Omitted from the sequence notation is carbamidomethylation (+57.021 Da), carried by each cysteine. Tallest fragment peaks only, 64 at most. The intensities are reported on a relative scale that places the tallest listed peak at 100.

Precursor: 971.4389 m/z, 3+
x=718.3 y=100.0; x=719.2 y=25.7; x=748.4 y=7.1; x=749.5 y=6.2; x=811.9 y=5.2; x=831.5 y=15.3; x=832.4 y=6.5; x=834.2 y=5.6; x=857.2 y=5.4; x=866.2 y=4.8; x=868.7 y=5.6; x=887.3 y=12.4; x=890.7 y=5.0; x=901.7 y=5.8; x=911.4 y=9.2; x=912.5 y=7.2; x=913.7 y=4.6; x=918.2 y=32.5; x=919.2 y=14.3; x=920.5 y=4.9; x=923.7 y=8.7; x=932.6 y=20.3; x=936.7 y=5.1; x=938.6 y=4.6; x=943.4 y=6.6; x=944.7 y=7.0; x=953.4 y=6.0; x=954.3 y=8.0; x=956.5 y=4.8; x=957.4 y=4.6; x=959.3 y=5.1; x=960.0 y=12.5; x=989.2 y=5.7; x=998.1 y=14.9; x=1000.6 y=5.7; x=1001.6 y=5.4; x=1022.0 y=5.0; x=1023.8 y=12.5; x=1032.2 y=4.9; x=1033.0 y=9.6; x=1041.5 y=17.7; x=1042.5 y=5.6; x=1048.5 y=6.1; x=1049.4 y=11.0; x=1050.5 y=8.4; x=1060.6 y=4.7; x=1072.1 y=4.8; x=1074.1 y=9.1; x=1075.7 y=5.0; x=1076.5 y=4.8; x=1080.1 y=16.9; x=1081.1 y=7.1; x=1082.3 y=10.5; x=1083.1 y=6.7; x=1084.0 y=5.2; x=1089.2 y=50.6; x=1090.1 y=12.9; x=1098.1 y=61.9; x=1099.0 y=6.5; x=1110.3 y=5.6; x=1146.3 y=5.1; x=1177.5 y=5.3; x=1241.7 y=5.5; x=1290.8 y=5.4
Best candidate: QDSVDREIQAVDSEYQMSLPSDDER
Conf.: 0.90
Other contenders: -
Modified residues: none | Formula: C118H186N34O50S | Explained intensity: 55% | Cleavages seen: 7 of 24 | Neutral mass: 2911.295 Da | Stretches of unproven order: Q1-I8, Q9-V11, D12-Y15, P20-R25
Matched peaks:
- y6+, 718.3
- y7+, 831.5
- y8+, 918.2
- y9+, 1049.4
- y10+, 1177.5
- b8+, 943.4
- b11+, 1241.7
- b16++, 932.6
- b17++, 998.1
- b18++, 1041.5
- b19++, 1098.1
- b19-H2O++, 1089.2
- y6+ isotope, 719.2
- y7+ isotope, 832.4
- y8+ isotope, 919.2
- y9+ isotope, 1050.5

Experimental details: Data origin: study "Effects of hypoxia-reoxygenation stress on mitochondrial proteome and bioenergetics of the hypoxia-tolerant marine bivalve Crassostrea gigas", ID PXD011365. This sample is of Magallana gigas origin. Enzymatic digestion was performed using trypsin. Fragments were measured at unit resolution, so match them within 0.5 m/z.